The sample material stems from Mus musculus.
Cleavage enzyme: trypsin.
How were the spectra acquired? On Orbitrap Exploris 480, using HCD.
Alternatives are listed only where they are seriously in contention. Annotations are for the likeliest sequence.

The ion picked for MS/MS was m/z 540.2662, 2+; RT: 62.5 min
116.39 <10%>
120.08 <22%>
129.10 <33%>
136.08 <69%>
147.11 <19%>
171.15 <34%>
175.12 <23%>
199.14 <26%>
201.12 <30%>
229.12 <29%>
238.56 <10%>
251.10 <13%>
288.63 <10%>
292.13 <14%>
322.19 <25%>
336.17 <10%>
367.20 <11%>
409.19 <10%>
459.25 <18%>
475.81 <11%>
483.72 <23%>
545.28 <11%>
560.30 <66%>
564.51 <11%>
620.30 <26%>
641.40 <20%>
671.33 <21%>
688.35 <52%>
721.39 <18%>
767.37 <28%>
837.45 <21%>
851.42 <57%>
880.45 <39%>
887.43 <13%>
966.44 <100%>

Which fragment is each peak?
175.12 is y1 +R, 322.19 is y2 +F, 459.25 is y3 +H, 560.30 is y4 +T, 688.35 is y5 +Q, 851.42 is y6 +Y, 966.44 is y7 +D, 483.72 is y7++, 229.12 is b2 +ID, 671.33 is y5-NH3, 336.17 is y5-NH3++, 201.12 is a2, 292.13 is internal YQ, 120.08 is immonium F, 136.08 is immonium Y

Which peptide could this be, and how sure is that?
IDYQTHFR, very high

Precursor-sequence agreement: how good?
The m/z should be 540.2671 in theory, so the error is -1.6 ppm.

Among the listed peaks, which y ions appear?
y1, y2, y3, y4, y5, y6 and y7.

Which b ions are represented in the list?
b2.

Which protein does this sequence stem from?
Transmembrane emp24 domain-containing protein 7 (Tmed7, D3YZZ5), residues 162 to 169.